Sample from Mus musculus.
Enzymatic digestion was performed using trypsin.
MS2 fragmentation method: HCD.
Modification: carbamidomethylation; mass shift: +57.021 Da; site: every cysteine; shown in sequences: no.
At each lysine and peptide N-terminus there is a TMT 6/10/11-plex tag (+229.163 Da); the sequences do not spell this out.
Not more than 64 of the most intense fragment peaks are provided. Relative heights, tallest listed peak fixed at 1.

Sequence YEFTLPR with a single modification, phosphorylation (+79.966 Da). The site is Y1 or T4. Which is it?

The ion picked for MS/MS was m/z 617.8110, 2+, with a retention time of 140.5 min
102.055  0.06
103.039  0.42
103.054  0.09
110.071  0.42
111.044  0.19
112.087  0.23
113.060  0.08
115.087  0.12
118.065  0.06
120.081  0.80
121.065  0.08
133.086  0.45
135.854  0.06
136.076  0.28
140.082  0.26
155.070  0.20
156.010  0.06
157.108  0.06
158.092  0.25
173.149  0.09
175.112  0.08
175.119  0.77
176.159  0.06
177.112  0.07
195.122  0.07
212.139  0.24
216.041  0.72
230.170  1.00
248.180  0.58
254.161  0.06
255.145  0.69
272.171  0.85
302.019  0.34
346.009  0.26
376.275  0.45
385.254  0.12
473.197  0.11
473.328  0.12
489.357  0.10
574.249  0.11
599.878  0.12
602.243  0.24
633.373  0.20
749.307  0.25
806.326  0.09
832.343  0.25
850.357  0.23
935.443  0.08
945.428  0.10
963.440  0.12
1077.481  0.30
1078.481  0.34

Evidence: b2 at 602.243, y5 at 633.373 and b3 at 749.307. Fits Y1. Does not fit T4. So it is Y1: Y(+79.97)EFTLPR.

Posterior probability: 99%
Peak identities:
102.055: imm E
112.087: imm R-NH3
120.081: imm F
136.076: imm Y
157.108: y1-H2O
158.092: y1-NH3
175.119: y1
216.041: imm Y(ph)
230.170: tag ion
254.161: y2-H2O
255.145: y2-NH3
272.171: y2
385.254: y3
473.197: b1
574.249: a2
602.243: b2
633.373: y5
749.307: b3
832.343: b4-H2O
850.357: b4
935.443: a5
945.428: b5-H2O
963.440: b5